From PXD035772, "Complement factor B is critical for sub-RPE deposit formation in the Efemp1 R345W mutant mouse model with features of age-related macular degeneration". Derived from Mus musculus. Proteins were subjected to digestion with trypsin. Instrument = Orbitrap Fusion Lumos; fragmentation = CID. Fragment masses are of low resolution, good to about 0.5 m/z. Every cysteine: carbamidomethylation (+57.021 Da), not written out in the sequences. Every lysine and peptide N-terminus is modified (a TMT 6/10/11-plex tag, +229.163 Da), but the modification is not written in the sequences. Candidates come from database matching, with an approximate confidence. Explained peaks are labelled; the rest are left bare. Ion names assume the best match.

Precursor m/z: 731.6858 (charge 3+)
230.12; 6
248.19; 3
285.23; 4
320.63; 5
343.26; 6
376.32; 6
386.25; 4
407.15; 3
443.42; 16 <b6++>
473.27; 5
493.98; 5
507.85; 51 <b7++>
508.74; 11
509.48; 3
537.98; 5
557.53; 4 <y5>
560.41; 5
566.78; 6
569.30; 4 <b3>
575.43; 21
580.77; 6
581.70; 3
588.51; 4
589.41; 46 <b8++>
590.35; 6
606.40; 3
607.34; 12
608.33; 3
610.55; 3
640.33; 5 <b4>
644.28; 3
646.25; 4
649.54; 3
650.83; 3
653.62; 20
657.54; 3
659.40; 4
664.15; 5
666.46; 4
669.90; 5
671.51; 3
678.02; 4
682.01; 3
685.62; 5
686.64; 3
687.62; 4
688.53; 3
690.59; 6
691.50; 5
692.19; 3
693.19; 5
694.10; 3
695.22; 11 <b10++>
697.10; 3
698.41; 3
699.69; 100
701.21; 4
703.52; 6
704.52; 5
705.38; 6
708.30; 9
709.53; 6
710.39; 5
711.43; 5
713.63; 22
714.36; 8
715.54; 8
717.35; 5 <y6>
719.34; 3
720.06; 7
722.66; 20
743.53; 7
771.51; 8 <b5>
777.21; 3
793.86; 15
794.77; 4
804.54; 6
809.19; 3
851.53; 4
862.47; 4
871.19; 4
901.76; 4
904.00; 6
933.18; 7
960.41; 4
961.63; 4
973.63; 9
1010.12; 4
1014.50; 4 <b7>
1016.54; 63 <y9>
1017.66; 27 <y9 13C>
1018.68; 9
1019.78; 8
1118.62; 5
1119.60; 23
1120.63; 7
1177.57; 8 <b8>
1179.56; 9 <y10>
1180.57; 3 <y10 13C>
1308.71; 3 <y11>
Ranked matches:
* MAHAMNEYPDSCAVLVR 0.99
Modifications: only the fixed ones
Mass error: -1.1 ppm
Backbone bonds with an ion: 9 of 16
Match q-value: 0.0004
From protein: Methylthioribulose-1-phosphate dehydratase (Apip, Q9WVQ5)
Organism: Mus musculus
Precursor neutral mass: 2192.036 Da
Order not shown by the fragments: M1-H3, P9-D10, A13-R17